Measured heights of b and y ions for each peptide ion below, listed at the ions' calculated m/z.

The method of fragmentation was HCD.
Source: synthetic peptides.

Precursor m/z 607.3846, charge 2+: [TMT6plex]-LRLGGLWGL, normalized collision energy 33
132.102 17 y1
189.123 46 y2
335.234 4 b4^2
343.254 7 b1
363.745 10 b5^2
375.203 27 y3
420.287 27 b6^2
513.327 100 b7^2
541.837 91 b8^2
612.439 2 b3
669.461 2 b4
726.482 6 b5
839.566 34 b6
871.515 6 y8
1025.646 12 b7
1082.667 6 b8

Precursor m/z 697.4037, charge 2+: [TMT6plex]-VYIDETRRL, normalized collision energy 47
132.102 2 y1
288.203 37 y2
329.239 100 b1
444.304 5 y3
492.302 63 b2
545.352 7 y4
553.806 3 b7^2
605.386 15 b3
631.856 3 b8^2
674.394 8 y5
720.413 51 b4
849.456 12 b5
950.503 5 b6
1065.569 7 y8

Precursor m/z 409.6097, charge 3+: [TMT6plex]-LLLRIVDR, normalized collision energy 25
175.119 44 y1
251.653 2 y4^2
290.146 5 y2
329.703 1 y5^2
343.254 7 b1
363.265 21 b4^2
386.245 2 y6^2
389.214 15 y3
419.807 3 b5^2
442.787 3 y7^2
456.338 21 b2
469.342 9 b6^2
502.298 21 y4
526.855 100 b7^2
569.422 8 b3

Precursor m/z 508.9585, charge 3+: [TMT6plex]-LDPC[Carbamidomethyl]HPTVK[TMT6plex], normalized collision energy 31
337.226 46 y4^2
343.254 3 b1
376.276 20 y1
405.755 12 y5^2
426.715 18 b5^2
458.281 79 b2
475.344 25 y2
525.766 3 b7^2
534.297 49 y7^2
555.334 4 b3
576.392 28 y3
673.445 100 y4
715.365 62 b4
810.503 1 y5
852.424 26 b5

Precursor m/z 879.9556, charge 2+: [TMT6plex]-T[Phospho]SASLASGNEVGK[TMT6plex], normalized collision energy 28
376.276 26 y1
411.184 100 b1
433.297 72 y2
498.216 18 b2
532.366 42 y3
569.253 35 b3
661.408 18 y4
769.369 22 b5
775.451 21 y5
832.473 51 y6
919.505 74 y7
990.542 68 y8
1103.626 28 y9
1190.658 41 y10
1227.546 13 b10
1261.695 23 y11
1326.614 13 b11
1348.727 79 y12

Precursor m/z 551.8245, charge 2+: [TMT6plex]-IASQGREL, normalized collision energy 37
132.102 22 y1
343.254 89 b1
414.291 67 b2
421.756 89 b6^2
474.267 22 y4
486.277 33 b7^2
501.323 56 b3
629.382 56 b4
686.403 33 b5
689.358 33 y6
760.395 100 y7

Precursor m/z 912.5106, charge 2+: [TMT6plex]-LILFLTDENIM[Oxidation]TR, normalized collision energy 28
175.119 19 y1
276.167 5 y2
343.254 99 b1
423.202 6 y3
456.338 100 b2
536.286 3 y4
569.422 79 b3
650.329 14 y5
716.491 45 b4
779.372 43 y6
829.575 36 b5
894.399 10 y7
930.623 13 b6
995.446 23 y8
1045.650 32 b7
1108.530 20 y9
1174.692 10 b8
1255.599 21 y10
1288.735 5 b9
1368.683 18 y11
1401.819 4 b10
1481.767 9 y12

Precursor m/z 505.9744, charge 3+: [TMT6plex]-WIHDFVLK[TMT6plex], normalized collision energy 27
245.184 1 y2^2
294.718 1 y3^2
333.700 20 b3^2
376.276 32 y1
391.213 100 b4^2
416.250 2 b1
464.748 85 b5^2
489.360 82 y2
494.295 3 y6^2
514.282 54 b6^2
529.334 11 b2
570.824 6 b7^2
588.428 32 y3
666.393 6 b3
735.497 17 y4
781.419 4 b4
850.524 9 y5
928.488 1 b5